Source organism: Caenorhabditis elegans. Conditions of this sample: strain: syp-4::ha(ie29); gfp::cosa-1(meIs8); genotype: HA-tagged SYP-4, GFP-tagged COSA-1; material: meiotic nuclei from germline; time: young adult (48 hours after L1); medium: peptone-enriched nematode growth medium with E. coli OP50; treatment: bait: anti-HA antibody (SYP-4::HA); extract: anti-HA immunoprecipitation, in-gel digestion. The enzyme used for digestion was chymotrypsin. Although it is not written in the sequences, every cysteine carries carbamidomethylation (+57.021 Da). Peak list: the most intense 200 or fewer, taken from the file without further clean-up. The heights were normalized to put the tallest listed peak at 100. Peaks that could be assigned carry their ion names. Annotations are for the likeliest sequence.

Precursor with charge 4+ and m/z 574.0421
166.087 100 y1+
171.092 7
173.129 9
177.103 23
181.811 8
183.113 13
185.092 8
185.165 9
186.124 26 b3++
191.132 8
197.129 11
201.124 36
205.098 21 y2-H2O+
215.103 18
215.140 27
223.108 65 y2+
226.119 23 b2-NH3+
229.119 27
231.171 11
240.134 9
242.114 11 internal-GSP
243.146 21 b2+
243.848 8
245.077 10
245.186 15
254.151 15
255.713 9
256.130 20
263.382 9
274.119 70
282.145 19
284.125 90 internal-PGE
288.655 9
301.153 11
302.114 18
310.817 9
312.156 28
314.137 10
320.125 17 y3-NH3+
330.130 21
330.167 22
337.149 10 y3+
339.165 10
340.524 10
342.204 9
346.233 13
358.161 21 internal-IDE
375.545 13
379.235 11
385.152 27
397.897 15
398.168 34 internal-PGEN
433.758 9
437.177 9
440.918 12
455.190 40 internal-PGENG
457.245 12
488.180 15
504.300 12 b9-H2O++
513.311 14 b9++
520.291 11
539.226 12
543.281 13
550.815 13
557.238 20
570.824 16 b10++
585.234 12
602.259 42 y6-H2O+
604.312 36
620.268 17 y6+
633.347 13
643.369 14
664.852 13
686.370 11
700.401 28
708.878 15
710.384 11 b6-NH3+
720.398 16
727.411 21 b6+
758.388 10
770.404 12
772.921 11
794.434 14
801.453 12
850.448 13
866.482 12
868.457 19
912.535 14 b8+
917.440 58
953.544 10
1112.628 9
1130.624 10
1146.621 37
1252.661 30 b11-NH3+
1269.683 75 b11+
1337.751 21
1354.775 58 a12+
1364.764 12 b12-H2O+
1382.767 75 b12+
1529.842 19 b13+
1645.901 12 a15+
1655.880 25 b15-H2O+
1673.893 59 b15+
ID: KNKEQVGKIDEIFGSPGENGF [firm]
PTMs: none | Mass error: +0.3 ppm | Organism: Caenorhabditis elegans | Precursor neutral mass: 2292.139 Da